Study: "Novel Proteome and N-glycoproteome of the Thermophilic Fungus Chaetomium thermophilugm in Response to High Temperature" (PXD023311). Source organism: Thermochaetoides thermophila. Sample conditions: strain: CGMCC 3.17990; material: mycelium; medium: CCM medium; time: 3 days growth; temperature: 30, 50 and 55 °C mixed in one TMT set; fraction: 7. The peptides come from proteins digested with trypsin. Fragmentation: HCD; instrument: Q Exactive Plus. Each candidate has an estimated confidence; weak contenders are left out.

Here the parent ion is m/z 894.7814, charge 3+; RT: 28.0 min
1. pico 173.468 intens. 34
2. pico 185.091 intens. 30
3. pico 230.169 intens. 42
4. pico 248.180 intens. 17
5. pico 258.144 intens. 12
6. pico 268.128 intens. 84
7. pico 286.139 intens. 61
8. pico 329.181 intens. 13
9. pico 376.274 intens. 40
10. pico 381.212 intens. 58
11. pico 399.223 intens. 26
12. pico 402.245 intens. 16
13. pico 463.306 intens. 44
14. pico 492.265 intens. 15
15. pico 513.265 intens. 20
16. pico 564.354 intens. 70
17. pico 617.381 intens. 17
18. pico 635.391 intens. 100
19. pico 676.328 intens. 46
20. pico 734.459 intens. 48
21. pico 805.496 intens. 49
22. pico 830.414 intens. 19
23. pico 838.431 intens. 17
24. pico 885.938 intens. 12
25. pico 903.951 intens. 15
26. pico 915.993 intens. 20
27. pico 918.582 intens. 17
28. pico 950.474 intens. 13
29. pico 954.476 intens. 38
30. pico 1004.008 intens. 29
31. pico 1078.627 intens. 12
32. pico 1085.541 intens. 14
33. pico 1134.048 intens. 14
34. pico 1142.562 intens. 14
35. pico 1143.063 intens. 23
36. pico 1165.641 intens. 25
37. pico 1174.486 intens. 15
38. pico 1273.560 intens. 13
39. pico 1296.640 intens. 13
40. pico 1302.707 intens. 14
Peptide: (+42.01)-AATLNYVTFNQDHSC(+57.02)LAVATSK(+229.16)
Assignment confidence: confident, 99%
Mods: acetylation on the N-terminus, carbamidomethylation on C15 and a TMT 6/10/11-plex tag on K22
Formula: C114[13C]4H185N30[15N]O38S
Bonds covered: 17 of 21
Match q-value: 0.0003
Order not shown by the fragments: A1-A2, N10-D12, S14-C15
Explained peaks:
- 635.39: y4+
- 268.13: b3-H2O+
- 564.35: y3+
- 286.14: b3+
- 381.21: b4-H2O+
- 805.50: y6+
- 734.46: y5+
- 676.33: b6+
- 463.31: y2+
- 230.17: cleaved tag
- 376.27: y1+
- 954.48: y15++
- 185.09: b2+
- 1004.01: y16++
- 399.22: b4+
- 1165.64: y9+
- 1143.06: y18++ iso1
- 513.27: b5+
- 830.41: y13++
- 918.58: y7+
- 617.38: y4-H2O+
- 903.95: y14++
- 1085.54: y17++
- 1142.56: y18++
- 1302.71: y10+
- 1134.05: y18-NH3++
- 329.18: int(TLN)
- 258.14: a3+